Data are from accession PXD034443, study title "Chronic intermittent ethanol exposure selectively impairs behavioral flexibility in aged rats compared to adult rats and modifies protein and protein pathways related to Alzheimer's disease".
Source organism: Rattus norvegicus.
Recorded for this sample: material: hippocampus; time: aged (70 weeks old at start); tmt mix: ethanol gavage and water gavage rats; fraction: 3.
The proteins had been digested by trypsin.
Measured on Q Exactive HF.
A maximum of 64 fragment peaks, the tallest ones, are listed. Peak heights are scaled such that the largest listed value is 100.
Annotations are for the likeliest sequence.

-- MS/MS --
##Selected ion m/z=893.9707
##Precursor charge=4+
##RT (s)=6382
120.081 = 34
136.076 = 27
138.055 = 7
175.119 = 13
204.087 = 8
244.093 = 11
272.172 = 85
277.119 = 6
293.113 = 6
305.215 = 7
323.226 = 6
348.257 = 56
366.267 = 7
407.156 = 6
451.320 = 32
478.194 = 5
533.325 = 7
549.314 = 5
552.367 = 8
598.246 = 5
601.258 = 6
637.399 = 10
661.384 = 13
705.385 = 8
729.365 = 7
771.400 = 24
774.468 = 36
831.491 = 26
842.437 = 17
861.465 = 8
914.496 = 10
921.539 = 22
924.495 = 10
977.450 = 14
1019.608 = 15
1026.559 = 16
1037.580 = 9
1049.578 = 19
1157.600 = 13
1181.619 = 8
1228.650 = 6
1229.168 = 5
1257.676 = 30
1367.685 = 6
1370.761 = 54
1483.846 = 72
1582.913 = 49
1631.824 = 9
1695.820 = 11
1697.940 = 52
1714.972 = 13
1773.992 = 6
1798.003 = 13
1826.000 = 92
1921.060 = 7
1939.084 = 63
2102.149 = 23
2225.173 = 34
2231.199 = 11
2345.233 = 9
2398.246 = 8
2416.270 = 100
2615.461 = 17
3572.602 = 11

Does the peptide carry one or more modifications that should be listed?
Affirmative: a TMTpro tag on the N-terminus.

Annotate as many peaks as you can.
{"2416.270": "b18", "1826.000": "b13", "272.172": "y2", "1483.846": "b10", "1939.084": "b14", "1370.761": "b9", "1697.940": "b12", "1582.913": "b11", "1257.676": "b8", "136.076": "imm. Y", "771.400": "y7", "2102.149": "b15", "842.437": "y8", "1026.559": "y10", "1798.003": "a13", "175.119": "y1", "1157.600": "y11", "244.093": "internal DQ", "2231.199": "b16", "2345.233": "b17", "2398.246": "b18-H2O", "305.215": "tag ion", "1921.060": "b14-H2O", "407.156": "internal YEN", "293.113": "internal YE", "478.194": "internal YENA"}

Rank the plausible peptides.
* [TMTpro]-EREPELAQLLVDQIYENAMIAAGLVDDPR, very strong

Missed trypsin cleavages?
The sequence shows 1: after R2.

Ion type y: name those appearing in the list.
y1, y2, y7, y8, y10 and y11.

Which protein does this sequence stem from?
Heat shock protein 75 kDa, mitochondrial (Trap1, Q5XHZ0), residues 661 to 689.